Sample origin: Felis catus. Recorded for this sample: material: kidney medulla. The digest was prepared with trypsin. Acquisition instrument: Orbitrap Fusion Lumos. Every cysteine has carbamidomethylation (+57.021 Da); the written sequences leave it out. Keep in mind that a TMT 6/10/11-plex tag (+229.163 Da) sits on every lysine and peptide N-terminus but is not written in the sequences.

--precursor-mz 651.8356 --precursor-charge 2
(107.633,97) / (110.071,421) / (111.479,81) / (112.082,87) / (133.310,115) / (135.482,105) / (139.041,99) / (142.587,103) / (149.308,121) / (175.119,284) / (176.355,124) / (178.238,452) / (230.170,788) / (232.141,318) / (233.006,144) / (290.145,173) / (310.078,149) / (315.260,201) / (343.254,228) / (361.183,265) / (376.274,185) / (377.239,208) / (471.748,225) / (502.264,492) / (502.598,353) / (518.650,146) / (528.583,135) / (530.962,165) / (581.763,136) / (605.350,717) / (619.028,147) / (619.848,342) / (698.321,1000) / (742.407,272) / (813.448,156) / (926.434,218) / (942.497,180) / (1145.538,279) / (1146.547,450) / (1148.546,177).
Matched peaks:
* 110.071 = imm H
* 175.119 = y1
* 230.170 = intact tag
* 232.141 = y2
* 361.183 = y3
* 377.239 = b1
* 471.748 = b6++
* 605.350 = b3
* 698.321 = y6
* 742.407 = b4
* 813.448 = b5
* 926.434 = y8
* 942.497 = b6
Putative peptide: FLDHAEEGR
Estimated probability: 99%
Mass error: -0.0 ppm; Matched intensity: 49%; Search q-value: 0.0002